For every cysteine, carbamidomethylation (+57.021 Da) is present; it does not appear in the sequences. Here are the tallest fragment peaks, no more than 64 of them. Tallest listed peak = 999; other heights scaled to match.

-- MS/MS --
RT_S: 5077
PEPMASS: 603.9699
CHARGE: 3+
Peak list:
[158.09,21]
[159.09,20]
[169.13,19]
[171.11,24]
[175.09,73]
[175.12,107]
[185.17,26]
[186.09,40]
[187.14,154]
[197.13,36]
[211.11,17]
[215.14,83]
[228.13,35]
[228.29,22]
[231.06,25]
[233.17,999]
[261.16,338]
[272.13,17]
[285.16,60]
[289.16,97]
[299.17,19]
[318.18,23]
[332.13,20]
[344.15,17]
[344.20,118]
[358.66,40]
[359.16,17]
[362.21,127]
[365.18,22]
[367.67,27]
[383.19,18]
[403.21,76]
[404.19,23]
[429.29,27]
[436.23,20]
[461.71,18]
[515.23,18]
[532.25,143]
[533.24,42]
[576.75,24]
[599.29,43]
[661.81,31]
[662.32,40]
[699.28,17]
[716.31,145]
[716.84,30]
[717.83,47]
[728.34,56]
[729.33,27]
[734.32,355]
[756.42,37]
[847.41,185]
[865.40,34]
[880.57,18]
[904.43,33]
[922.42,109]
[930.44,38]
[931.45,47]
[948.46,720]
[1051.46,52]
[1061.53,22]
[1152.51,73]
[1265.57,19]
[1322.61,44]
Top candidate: FIVQGLTEGHEYNFR
Conf.: 0.95
PTMs: none
Formula: C83H120N22O24
Theoretical neutral mass: 1808.8846 Da
Residues whose order the peaks leave open: F1-I2, V3-Q4, G5-L6, N13-F14
Fragment ions: y1 +R = 175.12; y3 +NF = 436.23; y4 +Y = 599.29; y5 +E = 728.34; y6 +H = 865.40; y7 +G = 922.42; y7^2+ = 461.71; y8 +E = 1051.46; y9 +T = 1152.51; y9^2+ = 576.75; y11 +GL = 1322.61; y11^2+ = 661.81; b2 +FI = 261.16; y1-NH3 = 158.09; y12-H2O^2+ = 716.84; a2 = 233.17; int(VQG) = 285.16; int(QGL) = 299.17; y11^2+ iso1 = 662.32

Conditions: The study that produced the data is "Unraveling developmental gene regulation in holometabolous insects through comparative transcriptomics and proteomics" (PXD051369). Sampled organism(s): Bombyx mori. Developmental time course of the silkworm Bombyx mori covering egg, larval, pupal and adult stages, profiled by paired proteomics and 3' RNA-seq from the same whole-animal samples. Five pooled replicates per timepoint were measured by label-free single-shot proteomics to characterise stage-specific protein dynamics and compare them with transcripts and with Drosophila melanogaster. The digest was prepared with trypsin. The spectra come from Orbitrap Exploris 480, and fragmentation was by HCD.